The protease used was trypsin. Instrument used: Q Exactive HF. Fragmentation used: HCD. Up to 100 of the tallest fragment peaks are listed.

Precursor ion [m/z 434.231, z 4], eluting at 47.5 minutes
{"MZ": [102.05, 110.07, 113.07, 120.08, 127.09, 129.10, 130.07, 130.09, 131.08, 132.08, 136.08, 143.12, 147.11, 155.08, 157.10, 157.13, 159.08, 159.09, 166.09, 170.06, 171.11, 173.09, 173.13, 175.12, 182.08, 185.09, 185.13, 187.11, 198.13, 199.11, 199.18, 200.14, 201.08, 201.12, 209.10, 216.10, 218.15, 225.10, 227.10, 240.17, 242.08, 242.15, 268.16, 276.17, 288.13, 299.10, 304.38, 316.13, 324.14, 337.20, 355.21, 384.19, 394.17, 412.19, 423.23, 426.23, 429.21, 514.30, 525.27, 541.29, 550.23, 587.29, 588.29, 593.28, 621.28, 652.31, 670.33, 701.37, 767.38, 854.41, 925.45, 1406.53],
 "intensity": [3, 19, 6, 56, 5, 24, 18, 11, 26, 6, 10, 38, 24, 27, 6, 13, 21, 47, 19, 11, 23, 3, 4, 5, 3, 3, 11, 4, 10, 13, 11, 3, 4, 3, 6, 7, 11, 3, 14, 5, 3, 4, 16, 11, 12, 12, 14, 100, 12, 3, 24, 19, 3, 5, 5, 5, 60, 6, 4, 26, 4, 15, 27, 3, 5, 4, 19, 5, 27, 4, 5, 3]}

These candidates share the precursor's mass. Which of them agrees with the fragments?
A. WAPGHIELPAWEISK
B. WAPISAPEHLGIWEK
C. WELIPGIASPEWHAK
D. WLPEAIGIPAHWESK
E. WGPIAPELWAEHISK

Answer: C
The number of matched b and y ions is 1 for A, 1 for B, 11 for C, 2 for D and 1 for E.

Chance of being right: 99%
Peak annotations: 147.11: y1, 218.15: y2, 355.21: y3, 541.29: y4, 670.33: y5, 767.38: y6, 384.19: y6++, 854.41: y7, 925.45: y8, 316.13: b2, 429.21: b3, 129.10: y1-H2O, 130.09: y1-NH3, 200.14: y2-H2O, 201.12: y2-NH3, 337.20: y3-H2O, 588.29: y11-NH3++, 701.37: y13-NH3++, 288.13: a2, 127.09: int PG-CO, 131.08: int AS-CO, 143.12: int GI-CO, 155.08: int PG, 157.10: int SP-CO, 157.13: int IA-CO, 159.08: int AS, 171.11: int GI, 185.09: int SP, 185.13: int IA, 199.11: int PE-CO, 209.10: int HA, 227.10: int PE, 242.15: int GIA, 268.16: int IPG, 324.14: int WH, 426.23: int PGIAS, 621.28: int PEWHA, 102.05: immonium E, 110.07: immonium H, 159.09: immonium W